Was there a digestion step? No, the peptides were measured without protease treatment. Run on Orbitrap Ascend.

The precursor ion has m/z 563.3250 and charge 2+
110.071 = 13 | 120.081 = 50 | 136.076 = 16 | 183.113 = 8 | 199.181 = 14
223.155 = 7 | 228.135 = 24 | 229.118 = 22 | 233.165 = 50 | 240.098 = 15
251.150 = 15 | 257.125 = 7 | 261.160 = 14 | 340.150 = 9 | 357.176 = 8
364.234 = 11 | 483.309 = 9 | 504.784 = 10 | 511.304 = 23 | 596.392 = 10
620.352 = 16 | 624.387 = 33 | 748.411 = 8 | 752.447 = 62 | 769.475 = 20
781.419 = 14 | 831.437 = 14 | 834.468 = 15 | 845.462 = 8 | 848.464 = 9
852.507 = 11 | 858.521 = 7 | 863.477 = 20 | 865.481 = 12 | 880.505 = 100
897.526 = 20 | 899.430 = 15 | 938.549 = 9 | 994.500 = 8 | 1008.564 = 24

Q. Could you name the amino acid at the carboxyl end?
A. V (valine).

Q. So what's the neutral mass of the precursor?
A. Neutral mass = 2 × (m/z − 1.00728) = 1124.635 Da.

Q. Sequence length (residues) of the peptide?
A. 9 amino acid residues.

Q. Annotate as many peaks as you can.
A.
880.505 → b7
752.447 → b6
233.165 → a2
120.081 → imm. F
624.387 → b5
1008.564 → b8
228.135 → y2-H2O
511.304 → b4
229.118 → y2-NH3
863.477 → b7-NH3
251.150 → int LH
261.160 → b2
110.071 → imm. H
364.234 → int LLH
852.507 → a7
504.784 → b8 2+
596.392 → a5
483.309 → a4
848.464 → y7-NH3
357.176 → y3-NH3
223.155 → int LH-CO
257.125 → int QQ

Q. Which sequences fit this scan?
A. FLLHIQQQV
Chance of being right: 99%

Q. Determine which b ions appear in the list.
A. b2, b4, b5, b6, b7 and b8.